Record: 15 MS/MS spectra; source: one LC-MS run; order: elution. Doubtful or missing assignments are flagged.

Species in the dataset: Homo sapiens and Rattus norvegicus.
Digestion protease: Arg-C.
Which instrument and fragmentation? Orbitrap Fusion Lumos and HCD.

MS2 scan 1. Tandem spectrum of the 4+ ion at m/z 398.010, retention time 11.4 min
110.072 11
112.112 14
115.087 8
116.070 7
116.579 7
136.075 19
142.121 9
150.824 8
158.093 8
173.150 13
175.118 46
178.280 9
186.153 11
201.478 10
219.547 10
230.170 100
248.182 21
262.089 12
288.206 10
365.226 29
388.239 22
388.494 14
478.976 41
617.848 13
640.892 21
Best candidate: unidentified

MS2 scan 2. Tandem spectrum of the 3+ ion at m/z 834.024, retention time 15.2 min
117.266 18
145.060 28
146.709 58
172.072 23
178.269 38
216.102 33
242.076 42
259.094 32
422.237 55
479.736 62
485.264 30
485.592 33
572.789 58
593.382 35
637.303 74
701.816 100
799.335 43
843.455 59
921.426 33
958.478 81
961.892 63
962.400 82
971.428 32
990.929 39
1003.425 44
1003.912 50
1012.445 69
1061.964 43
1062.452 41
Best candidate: (tmt)-RSGPTDDGEEEM(ox)EEDTVTNGS (prob. 90%)
Theoretical neutral mass: 2499.0394 Da; Cleavages seen: 6 of 20; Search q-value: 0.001; Protein: U2 small nuclear ribonucleoprotein A' (SNRPA1, P09661); Species: Homo sapiens
Explained peaks:
117.266 18 unassigned
145.060 28 y(2)-H2O+
146.709 58 unassigned
172.072 23 internal NG
178.269 38 unassigned
216.102 33 unassigned
242.076 42 unassigned
259.094 32 internal EE
422.237 55 b(6)++
479.736 62 b(7)++
485.264 30 unassigned
485.592 33 unassigned
572.789 58 unassigned
593.382 35 unassigned
637.303 74 b(10)++
701.816 100 b(11)++
799.335 43 unassigned
843.455 59 b(6)+
921.426 33 unassigned
958.478 81 b(7)+
961.892 63 b(15)++
962.400 82 b(15)++ M+1
971.428 32 unassigned
990.929 39 unassigned
1003.425 44 b(16)-H2O++
1003.912 50 b(16)-NH3++
1012.445 69 unassigned
1061.964 43 b(17)++
1062.452 41 unassigned

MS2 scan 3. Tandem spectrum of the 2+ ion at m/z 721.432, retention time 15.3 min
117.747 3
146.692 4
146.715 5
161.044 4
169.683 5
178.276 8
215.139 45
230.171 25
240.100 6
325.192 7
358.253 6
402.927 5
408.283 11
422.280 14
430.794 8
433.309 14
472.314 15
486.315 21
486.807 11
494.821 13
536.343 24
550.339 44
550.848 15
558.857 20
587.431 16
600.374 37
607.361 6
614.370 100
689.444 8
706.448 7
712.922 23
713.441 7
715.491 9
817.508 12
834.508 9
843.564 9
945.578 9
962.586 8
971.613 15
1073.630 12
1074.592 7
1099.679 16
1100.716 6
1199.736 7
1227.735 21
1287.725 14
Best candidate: (tmt)-K(tmt)QQQQQPV (prob. 98%)
Theoretical neutral mass: 1440.8455 Da; Cleavages seen: 6 of 7; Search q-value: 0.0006; Protein: DNA-directed RNA polymerase I subunit RPA34 (POLR1G, O15446); Species: Homo sapiens
Explained peaks:
117.747 3 unassigned
146.692 4 unassigned
146.715 5 unassigned
161.044 4 unassigned
169.683 5 unassigned
178.276 8 unassigned
215.139 45 y(2)+
230.171 25 cleaved tag
240.100 6 unassigned
325.192 7 y(3)-H2O+
358.253 6 unassigned
402.927 5 unassigned
408.283 11 unassigned
422.280 14 unassigned
430.794 8 unassigned
433.309 14 unassigned
472.314 15 unassigned
486.315 21 b(4)++
486.807 11 unassigned
494.821 13 unassigned
536.343 24 unassigned
550.339 44 b(5)++
550.848 15 unassigned
558.857 20 unassigned
587.431 16 b(1)+
600.374 37 unassigned
607.361 6 unassigned
614.370 100 b(6)++
689.444 8 unassigned
706.448 7 unassigned
712.922 23 precursor-NH3++
713.441 7 unassigned
715.491 9 b(2)+
817.508 12 unassigned
834.508 9 unassigned
843.564 9 b(3)+
945.578 9 unassigned
962.586 8 unassigned
971.613 15 b(4)+
1073.630 12 unassigned
1074.592 7 unassigned
1099.679 16 b(5)+
1100.716 6 unassigned
1199.736 7 a(6)+
1227.735 21 b(6)+
1287.725 14 unassigned

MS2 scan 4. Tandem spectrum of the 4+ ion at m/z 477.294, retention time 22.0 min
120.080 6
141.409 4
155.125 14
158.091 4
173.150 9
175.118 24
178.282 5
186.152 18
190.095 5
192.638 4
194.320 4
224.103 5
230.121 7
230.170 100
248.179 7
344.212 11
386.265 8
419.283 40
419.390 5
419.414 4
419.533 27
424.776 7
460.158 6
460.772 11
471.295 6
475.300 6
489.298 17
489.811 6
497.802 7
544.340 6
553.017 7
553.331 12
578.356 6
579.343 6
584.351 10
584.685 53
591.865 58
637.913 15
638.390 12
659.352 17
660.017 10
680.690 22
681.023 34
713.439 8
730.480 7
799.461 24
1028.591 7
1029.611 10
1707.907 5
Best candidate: (tmt)-NFK(tmt)EQAPK(tmt)TR (prob. 90%)
Theoretical neutral mass: 1905.1405 Da; Cleavages seen: 7 of 9; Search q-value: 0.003; Protein: Serum response factor-binding protein 1 (SRFBP1, Q8NEF9); Species: Homo sapiens
Explained peaks:
120.080 6 immonium F
141.409 4 unassigned
155.125 14 unassigned
158.091 4 y(1)-NH3+
173.150 9 unassigned
175.118 24 y(1)+
178.282 5 unassigned
186.152 18 unassigned
190.095 5 unassigned
192.638 4 unassigned
194.320 4 unassigned
224.103 5 unassigned
230.121 7 unassigned
230.170 100 cleaved tag
248.179 7 unassigned
344.212 11 b(1)+
386.265 8 unassigned
419.283 40 unassigned
419.390 5 unassigned
419.414 4 unassigned
419.533 27 unassigned
424.776 7 b(3)++
460.158 6 unassigned
460.772 11 unassigned
471.295 6 unassigned
475.300 6 unassigned
489.298 17 b(4)++
489.811 6 unassigned
497.802 7 unassigned
544.340 6 b(8)+++
553.017 7 unassigned
553.331 12 b(5)++
578.356 6 unassigned
579.343 6 unassigned
584.351 10 unassigned
584.685 53 unassigned
591.865 58 unassigned
637.913 15 unassigned
638.390 12 unassigned
659.352 17 unassigned
660.017 10 unassigned
680.690 22 unassigned
681.023 34 unassigned
713.439 8 y(4)-NH3+
730.480 7 y(4)+
799.461 24 unassigned
1028.591 7 unassigned
1029.611 10 unassigned
1707.907 5 unassigned

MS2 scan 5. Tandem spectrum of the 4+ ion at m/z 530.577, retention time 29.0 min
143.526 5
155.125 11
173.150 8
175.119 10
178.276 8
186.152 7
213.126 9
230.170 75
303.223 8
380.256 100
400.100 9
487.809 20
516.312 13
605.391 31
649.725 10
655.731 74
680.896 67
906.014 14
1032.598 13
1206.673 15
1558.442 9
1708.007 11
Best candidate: (tmt)-TQGTK(tmt)IASDGLK(tmt)GR (prob. 90%)
Theoretical neutral mass: 2118.2729 Da; Cleavages seen: 4 of 13; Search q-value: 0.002
Explained peaks:
143.526 5 unassigned
155.125 11 unassigned
173.150 8 unassigned
175.119 10 y(1)+
178.276 8 unassigned
186.152 7 unassigned
213.126 9 unassigned
230.170 75 cleaved tag
303.223 8 a(1)+
380.256 100 y(5)++
400.100 9 unassigned
487.809 20 b(5)++
516.312 13 unassigned
605.391 31 unassigned
649.725 10 unassigned
655.731 74 unassigned
680.896 67 b(9)++
906.014 14 unassigned
1032.598 13 y(8)+
1206.673 15 unassigned
1558.442 9 unassigned
1708.007 11 unassigned

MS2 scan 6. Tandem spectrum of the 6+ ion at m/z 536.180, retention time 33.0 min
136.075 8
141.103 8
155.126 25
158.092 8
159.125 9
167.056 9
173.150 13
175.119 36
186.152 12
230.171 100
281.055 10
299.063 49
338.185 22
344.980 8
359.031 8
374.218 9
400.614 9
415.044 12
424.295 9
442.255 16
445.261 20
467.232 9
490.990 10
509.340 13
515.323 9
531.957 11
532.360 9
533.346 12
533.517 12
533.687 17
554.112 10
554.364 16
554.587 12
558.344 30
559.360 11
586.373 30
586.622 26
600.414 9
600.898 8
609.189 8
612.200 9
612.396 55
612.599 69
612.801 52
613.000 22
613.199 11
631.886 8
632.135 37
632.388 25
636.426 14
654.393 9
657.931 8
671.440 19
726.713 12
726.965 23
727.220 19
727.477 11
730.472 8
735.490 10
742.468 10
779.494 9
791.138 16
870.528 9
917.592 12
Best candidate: (tmt)-K(tmt)K(tmt)GPTAAQAK(tmt)SK(tmt)QAILAAQR (prob. 90%)
Theoretical neutral mass: 3211.0267 Da; Cleavages seen: 10 of 19; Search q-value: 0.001
Explained peaks:
136.075 8 unassigned
141.103 8 unassigned
155.126 25 unassigned
158.092 8 y(1)-NH3+
159.125 9 unassigned
167.056 9 unassigned
173.150 13 unassigned
175.119 36 y(1)+
186.152 12 unassigned
230.171 100 cleaved tag
281.055 10 unassigned
299.063 49 unassigned
338.185 22 unassigned
344.980 8 unassigned
359.031 8 unassigned
374.218 9 y(3)+
400.614 9 b(5)+++
415.044 12 unassigned
424.295 9 b(6)+++
442.255 16 unassigned
445.261 20 y(4)+
467.232 9 unassigned
490.990 10 unassigned
509.340 13 unassigned
515.323 9 unassigned
531.957 11 unassigned
532.360 9 unassigned
533.346 12 precursor-NH3^6
533.517 12 precursor-NH3^6 M+1
533.687 17 precursor-NH3^6 M+2
554.112 10 unassigned
554.364 16 unassigned
554.587 12 unassigned
558.344 30 y(5)+
559.360 11 unassigned
586.373 30 unassigned
586.622 26 unassigned
600.414 9 b(5)++
600.898 8 unassigned
609.189 8 unassigned
612.200 9 unassigned
612.396 55 unassigned
612.599 69 unassigned
612.801 52 unassigned
613.000 22 unassigned
613.199 11 unassigned
631.886 8 unassigned
632.135 37 unassigned
632.388 25 unassigned
636.426 14 unassigned
654.393 9 y(6)-NH3+
657.931 8 unassigned
671.440 19 b(7)++
726.713 12 unassigned
726.965 23 b(8)-NH3++
727.220 19 unassigned
727.477 11 unassigned
730.472 8 unassigned
735.490 10 b(8)++
742.468 10 y(7)+
779.494 9 unassigned
791.138 16 unassigned
870.528 9 y(8)+
917.592 12 unassigned

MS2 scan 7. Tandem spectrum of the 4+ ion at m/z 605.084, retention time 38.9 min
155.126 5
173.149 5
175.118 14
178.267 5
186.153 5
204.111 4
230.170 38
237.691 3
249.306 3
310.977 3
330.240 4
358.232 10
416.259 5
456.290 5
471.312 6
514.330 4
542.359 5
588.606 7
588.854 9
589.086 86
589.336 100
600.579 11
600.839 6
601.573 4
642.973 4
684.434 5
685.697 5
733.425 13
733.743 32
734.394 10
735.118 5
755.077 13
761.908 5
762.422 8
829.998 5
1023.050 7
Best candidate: [+229.1629]-QLAQK[+229.1629]YNCDK[+229.1629]M[+15.9949]ICR (prob. 90%)
Explained peaks:
155.126 5 unassigned
173.149 5 unassigned
175.118 14 y(1)+
178.267 5 unassigned
186.153 5 unassigned
204.111 4 unassigned
230.170 38 cleaved tag
237.691 3 unassigned
249.306 3 unassigned
310.977 3 unassigned
330.240 4 a(1)+
358.232 10 b(1)+
416.259 5 unassigned
456.290 5 unassigned
471.312 6 b(2)+
514.330 4 b(5)++
542.359 5 b(3)+
588.606 7 unassigned
588.854 9 unassigned
589.086 86 precursor-CH4SO++++
589.336 100 precursor-CH4SO++++ M+1
600.579 11 precursor-H2O++++
600.839 6 unassigned
601.573 4 unassigned
642.973 4 unassigned
684.434 5 unassigned
685.697 5 unassigned
733.425 13 unassigned
733.743 32 unassigned
734.394 10 unassigned
735.118 5 unassigned
755.077 13 unassigned
761.908 5 b(9)++
762.422 8 unassigned
829.998 5 unassigned
1023.050 7 unassigned

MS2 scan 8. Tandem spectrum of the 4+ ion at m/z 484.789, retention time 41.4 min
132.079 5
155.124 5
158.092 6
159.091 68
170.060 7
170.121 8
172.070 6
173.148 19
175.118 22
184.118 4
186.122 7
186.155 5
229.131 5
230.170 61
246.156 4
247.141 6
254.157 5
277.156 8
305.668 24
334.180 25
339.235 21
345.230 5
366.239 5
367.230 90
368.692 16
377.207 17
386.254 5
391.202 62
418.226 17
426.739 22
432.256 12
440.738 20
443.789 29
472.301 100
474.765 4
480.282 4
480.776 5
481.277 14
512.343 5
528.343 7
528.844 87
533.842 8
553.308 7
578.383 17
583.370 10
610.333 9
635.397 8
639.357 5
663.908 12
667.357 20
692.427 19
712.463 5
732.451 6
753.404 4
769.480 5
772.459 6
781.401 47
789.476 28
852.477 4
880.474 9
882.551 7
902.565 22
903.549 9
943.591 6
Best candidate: (tmt)-HWGGNVLGPK(tmt)SVAR (prob. 99%)
Theoretical neutral mass: 1935.1208 Da; Cleavages seen: 12 of 13; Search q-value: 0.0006
Explained peaks:
132.079 5 unassigned
155.124 5 unassigned
158.092 6 y(1)-NH3+
159.091 68 immonium W
170.060 7 unassigned
170.121 8 unassigned
172.070 6 internal GN
173.148 19 unassigned
175.118 22 y(1)+
184.118 4 b(1)++
186.122 7 unassigned
186.155 5 unassigned
229.131 5 y(2)-NH3+
230.170 61 cleaved tag
246.156 4 y(2)+
247.141 6 unassigned
254.157 5 unassigned
277.156 8 b(2)++
305.668 24 b(3)++
334.180 25 b(4)++
339.235 21 a(1)+
345.230 5 y(3)+
366.239 5 unassigned
367.230 90 b(1)+
368.692 16 unassigned
377.207 17 unassigned
386.254 5 y(5)-H2O++
391.202 62 b(5)++
418.226 17 unassigned
426.739 22 unassigned
432.256 12 y(4)+
440.738 20 b(6)++
443.789 29 y(6)++
472.301 100 y(7)++
474.765 4 unassigned
480.282 4 precursor-H2O++++
480.776 5 unassigned
481.277 14 unassigned
512.343 5 internal GPK(tmt)
528.343 7 unassigned
528.844 87 y(8)++
533.842 8 unassigned
553.308 7 b(2)+
578.383 17 y(9)++
583.370 10 unassigned
610.333 9 b(3)+
635.397 8 y(10)++
639.357 5 a(4)+
663.908 12 y(11)++
667.357 20 b(4)+
692.427 19 y(12)++
712.463 5 internal PK(tmt)SVA
732.451 6 unassigned
753.404 4 a(5)+
769.480 5 unassigned
772.459 6 unassigned
781.401 47 b(5)+
789.476 28 unassigned
852.477 4 unassigned
880.474 9 b(6)+
882.551 7 unassigned
902.565 22 unassigned
903.549 9 unassigned
943.591 6 y(7)+

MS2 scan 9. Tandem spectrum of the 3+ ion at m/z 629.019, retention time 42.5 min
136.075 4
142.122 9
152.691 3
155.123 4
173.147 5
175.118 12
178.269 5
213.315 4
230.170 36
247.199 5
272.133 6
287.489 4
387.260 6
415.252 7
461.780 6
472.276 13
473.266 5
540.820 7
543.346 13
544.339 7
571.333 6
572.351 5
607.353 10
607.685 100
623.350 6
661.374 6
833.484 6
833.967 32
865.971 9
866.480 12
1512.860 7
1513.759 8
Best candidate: (tmt)-GGAGVGSM(ox)TK(tmt)IYGGR (prob. 90%)
Theoretical neutral mass: 1884.0293 Da; Cleavages seen: 5 of 14; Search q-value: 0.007
Explained peaks:
136.075 4 immonium Y
142.122 9 unassigned
152.691 3 unassigned
155.123 4 unassigned
173.147 5 unassigned
175.118 12 y(1)+
178.269 5 unassigned
213.315 4 unassigned
230.170 36 cleaved tag
247.199 5 unassigned
272.133 6 y(3)-NH3+
287.489 4 unassigned
387.260 6 a(3)+
415.252 7 b(3)+
461.780 6 y(6)++
472.276 13 b(4)+
473.266 5 unassigned
540.820 7 unassigned
543.346 13 a(5)+
544.339 7 unassigned
571.333 6 b(5)+
572.351 5 unassigned
607.353 10 unassigned
607.685 100 precursor-CH4SO+++
623.350 6 precursor-NH3+++
661.374 6 unassigned
833.484 6 unassigned
833.967 32 unassigned
865.971 9 unassigned
866.480 12 unassigned
1512.860 7 unassigned
1513.759 8 unassigned

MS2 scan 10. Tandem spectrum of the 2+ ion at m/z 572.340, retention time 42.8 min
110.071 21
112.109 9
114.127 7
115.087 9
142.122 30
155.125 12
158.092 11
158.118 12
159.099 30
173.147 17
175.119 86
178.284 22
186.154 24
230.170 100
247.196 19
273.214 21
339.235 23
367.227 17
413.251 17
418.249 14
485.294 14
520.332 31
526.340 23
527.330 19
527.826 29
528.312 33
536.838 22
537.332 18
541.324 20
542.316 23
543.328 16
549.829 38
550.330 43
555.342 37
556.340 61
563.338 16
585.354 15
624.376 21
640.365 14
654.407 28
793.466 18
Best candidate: unidentified

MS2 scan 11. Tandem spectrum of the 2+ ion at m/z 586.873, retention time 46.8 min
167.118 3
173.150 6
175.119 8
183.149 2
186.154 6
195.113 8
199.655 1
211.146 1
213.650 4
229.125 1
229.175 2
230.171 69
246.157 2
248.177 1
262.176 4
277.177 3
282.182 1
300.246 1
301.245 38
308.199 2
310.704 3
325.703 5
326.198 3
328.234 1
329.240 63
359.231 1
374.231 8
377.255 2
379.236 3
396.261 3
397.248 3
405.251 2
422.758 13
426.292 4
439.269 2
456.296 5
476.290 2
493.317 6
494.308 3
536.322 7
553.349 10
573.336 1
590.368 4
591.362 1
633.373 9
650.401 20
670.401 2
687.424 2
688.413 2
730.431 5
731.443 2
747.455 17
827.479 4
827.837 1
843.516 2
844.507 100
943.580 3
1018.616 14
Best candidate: (tmt)-VPPPPPIAR (prob. 99%)
Theoretical neutral mass: 1171.7280 Da; Cleavages seen: 7 of 8; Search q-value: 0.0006
Explained peaks:
167.118 3 internal PP-CO
173.150 6 unassigned
175.119 8 y(1)+
183.149 2 internal PI-CO
186.154 6 unassigned
195.113 8 internal PP
199.655 1 unassigned
211.146 1 internal PI
213.650 4 unassigned
229.125 1 unassigned
229.175 2 unassigned
230.171 69 cleaved tag
246.157 2 y(2)+
248.177 1 unassigned
262.176 4 unassigned
277.177 3 y(5)++
282.182 1 internal PIA
300.246 1 unassigned
301.245 38 a(1)+
308.199 2 internal PPI
310.704 3 unassigned
325.703 5 y(6)++
326.198 3 unassigned
328.234 1 unassigned
329.240 63 b(1)+
359.231 1 unassigned
374.231 8 y(7)++
377.255 2 unassigned
379.236 3 internal PPIA
396.261 3 unassigned
397.248 3 unassigned
405.251 2 internal PPPI
422.758 13 y(8)++
426.292 4 b(2)+
439.269 2 y(4)-NH3+
456.296 5 y(4)+
476.290 2 internal PPPIA
493.317 6 unassigned
494.308 3 unassigned
536.322 7 y(5)-NH3+
553.349 10 y(5)+
573.336 1 unassigned
590.368 4 unassigned
591.362 1 unassigned
633.373 9 y(6)-NH3+
650.401 20 y(6)+
670.401 2 unassigned
687.424 2 unassigned
688.413 2 unassigned
730.431 5 y(7)-NH3+
731.443 2 unassigned
747.455 17 y(7)+
827.479 4 y(8)-NH3+
827.837 1 unassigned
843.516 2 unassigned
844.507 100 y(8)+
943.580 3 unassigned
1018.616 14 unassigned

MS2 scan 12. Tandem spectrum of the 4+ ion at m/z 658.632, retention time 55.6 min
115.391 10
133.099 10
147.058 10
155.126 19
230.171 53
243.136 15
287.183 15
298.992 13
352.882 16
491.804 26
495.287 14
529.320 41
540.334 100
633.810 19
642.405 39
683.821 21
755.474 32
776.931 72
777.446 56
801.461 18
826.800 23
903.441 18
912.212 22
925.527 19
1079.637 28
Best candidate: (tmt)-GLELLAASEAPRDPPGQAK(tmt)PR (prob. 90%)
Theoretical neutral mass: 2630.4910 Da; Cleavages seen: 4 of 20; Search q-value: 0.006; Protein: Active regulator of SIRT1 (RPS19BP1, Q86WX3); Species: Homo sapiens
Explained peaks:
115.391 10 unassigned
133.099 10 unassigned
147.058 10 unassigned
155.126 19 unassigned
230.171 53 cleaved tag
243.136 15 internal LE
287.183 15 unassigned
298.992 13 unassigned
352.882 16 unassigned
491.804 26 y(7)++
495.287 14 unassigned
529.320 41 b(3)+
540.334 100 y(8)++
633.810 19 unassigned
642.405 39 b(4)+
683.821 21 unassigned
755.474 32 unassigned
776.931 72 b(13)++
777.446 56 unassigned
801.461 18 unassigned
826.800 23 unassigned
903.441 18 unassigned
912.212 22 unassigned
925.527 19 unassigned
1079.637 28 unassigned

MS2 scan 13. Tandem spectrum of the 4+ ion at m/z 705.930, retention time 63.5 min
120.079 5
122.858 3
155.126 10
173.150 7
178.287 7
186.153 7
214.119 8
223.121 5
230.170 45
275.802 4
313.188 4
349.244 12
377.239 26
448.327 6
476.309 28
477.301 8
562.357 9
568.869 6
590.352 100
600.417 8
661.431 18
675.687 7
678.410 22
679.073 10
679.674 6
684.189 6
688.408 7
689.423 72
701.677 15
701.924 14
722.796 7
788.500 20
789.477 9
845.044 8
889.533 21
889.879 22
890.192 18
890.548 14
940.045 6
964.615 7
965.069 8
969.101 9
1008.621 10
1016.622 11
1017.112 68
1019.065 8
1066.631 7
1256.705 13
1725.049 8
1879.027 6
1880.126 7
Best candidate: (tmt)-FVNVVPTFGK(tmt)K(tmt)K(tmt)GPNANS (prob. 90%)
Theoretical neutral mass: 2819.6833 Da; Cleavages seen: 5 of 17; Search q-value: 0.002
Explained peaks:
120.079 5 immonium F
122.858 3 unassigned
155.126 10 unassigned
173.150 7 unassigned
178.287 7 unassigned
186.153 7 unassigned
214.119 8 internal VN
223.121 5 unassigned
230.170 45 cleaved tag
275.802 4 unassigned
313.188 4 internal VNV
349.244 12 a(1)+
377.239 26 b(1)+
448.327 6 unassigned
476.309 28 b(2)+
477.301 8 unassigned
562.357 9 a(3)+
568.869 6 unassigned
590.352 100 b(3)+
600.417 8 unassigned
661.431 18 unassigned
675.687 7 unassigned
678.410 22 y(13)+++
679.073 10 unassigned
679.674 6 unassigned
684.189 6 unassigned
688.408 7 unassigned
689.423 72 b(4)+
701.677 15 precursor-NH3++++
701.924 14 precursor-NH3++++ M+1
722.796 7 unassigned
788.500 20 b(5)+
789.477 9 unassigned
845.044 8 unassigned
889.533 21 unassigned
889.879 22 unassigned
890.192 18 unassigned
890.548 14 unassigned
940.045 6 unassigned
964.615 7 unassigned
965.069 8 unassigned
969.101 9 unassigned
1008.621 10 unassigned
1016.622 11 unassigned
1017.112 68 y(13)++
1019.065 8 unassigned
1066.631 7 y(14)++
1256.705 13 unassigned
1725.049 8 unassigned
1879.027 6 unassigned
1880.126 7 unassigned

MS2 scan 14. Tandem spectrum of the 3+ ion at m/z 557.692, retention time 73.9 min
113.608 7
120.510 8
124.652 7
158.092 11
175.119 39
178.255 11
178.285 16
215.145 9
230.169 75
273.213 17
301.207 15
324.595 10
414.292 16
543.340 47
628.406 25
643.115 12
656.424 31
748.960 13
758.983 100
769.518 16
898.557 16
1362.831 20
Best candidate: (tmt)-AIELLEK(tmt)LQR (prob. 99%)
Theoretical neutral mass: 1670.0496 Da; Cleavages seen: 7 of 9; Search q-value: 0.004
Explained peaks:
113.608 7 unassigned
120.510 8 unassigned
124.652 7 unassigned
158.092 11 y(1)-NH3+
175.119 39 y(1)+
178.255 11 unassigned
178.285 16 unassigned
215.145 9 unassigned
230.169 75 cleaved tag
273.213 17 a(1)+
301.207 15 b(1)+
324.595 10 unassigned
414.292 16 b(2)+
543.340 47 b(3)+
628.406 25 b(7)++
643.115 12 unassigned
656.424 31 b(4)+
748.960 13 unassigned
758.983 100 unassigned
769.518 16 unassigned
898.557 16 b(6)+
1362.831 20 unassigned

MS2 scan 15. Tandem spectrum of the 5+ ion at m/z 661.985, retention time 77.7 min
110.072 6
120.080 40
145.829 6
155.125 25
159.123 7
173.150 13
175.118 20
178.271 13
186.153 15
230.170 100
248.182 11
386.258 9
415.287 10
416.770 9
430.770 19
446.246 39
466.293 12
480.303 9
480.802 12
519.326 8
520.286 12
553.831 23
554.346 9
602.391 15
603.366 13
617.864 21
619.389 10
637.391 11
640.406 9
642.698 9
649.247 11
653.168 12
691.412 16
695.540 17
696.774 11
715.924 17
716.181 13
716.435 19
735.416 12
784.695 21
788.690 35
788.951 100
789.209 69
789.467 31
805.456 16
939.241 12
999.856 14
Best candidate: [+229.1629]-TDGK[+229.1629]VFQFLNAK[+229.1629]CESAFLSK[+229.1629]R (prob. 90%)
Protein: Large ribosomal subunit protein eL24 (RPL24, P83731); Species: Homo sapiens
Explained peaks:
110.072 6 unassigned
120.080 40 immonium F
145.829 6 unassigned
155.125 25 unassigned
159.123 7 unassigned
173.150 13 unassigned
175.118 20 y(1)+
178.271 13 unassigned
186.153 15 unassigned
230.170 100 cleaved tag
248.182 11 unassigned
386.258 9 unassigned
415.287 10 unassigned
416.770 9 unassigned
430.770 19 b(4)++
446.246 39 b(2)+
466.293 12 unassigned
480.303 9 b(5)++
480.802 12 unassigned
519.326 8 y(7)++
520.286 12 unassigned
553.831 23 b(6)++
554.346 9 unassigned
602.391 15 y(3)-NH3+
603.366 13 unassigned
617.864 21 b(7)++
619.389 10 unassigned
637.391 11 unassigned
640.406 9 unassigned
642.698 9 unassigned
649.247 11 unassigned
653.168 12 unassigned
691.412 16 unassigned
695.540 17 unassigned
696.774 11 unassigned
715.924 17 unassigned
716.181 13 unassigned
716.435 19 unassigned
735.416 12 unassigned
784.695 21 unassigned
788.690 35 unassigned
788.951 100 unassigned
789.209 69 unassigned
789.467 31 unassigned
805.456 16 y(10)-NH3++
939.241 12 unassigned
999.856 14 unassigned